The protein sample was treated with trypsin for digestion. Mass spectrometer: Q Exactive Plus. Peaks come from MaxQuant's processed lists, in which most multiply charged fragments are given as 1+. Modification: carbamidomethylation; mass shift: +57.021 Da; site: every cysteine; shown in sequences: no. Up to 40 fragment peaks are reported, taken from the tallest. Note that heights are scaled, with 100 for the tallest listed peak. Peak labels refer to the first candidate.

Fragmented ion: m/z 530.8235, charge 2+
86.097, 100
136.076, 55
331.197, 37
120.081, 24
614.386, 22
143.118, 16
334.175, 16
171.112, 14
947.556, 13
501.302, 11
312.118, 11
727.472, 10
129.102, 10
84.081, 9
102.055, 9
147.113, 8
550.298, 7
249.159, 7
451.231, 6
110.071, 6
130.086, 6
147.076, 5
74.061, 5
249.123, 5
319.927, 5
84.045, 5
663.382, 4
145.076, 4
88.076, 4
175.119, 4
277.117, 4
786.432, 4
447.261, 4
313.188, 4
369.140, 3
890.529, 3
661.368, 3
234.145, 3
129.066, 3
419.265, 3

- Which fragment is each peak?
  - y1 +K, 147.113
- y2 +S, 234.145
- y3 +P, 331.197
- y5 +GL, 501.302
- y6 +L, 614.386
- y7 +I, 727.472
- y8 +Y, 890.529
- y9 +G, 947.556
- b2 +IG, 171.112
- b3 +Y, 334.175
- b4 +I, 447.261
- y1-18, 129.102
- y1-17, 130.086
- y3-18, 313.188
- a2, 143.118
- a4, 419.265
- imm(K-17), 84.081
- imm(L/I), 86.097
- imm(Y), 136.076

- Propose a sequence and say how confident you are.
  IGYILGLPSK
ID confidence: 0.99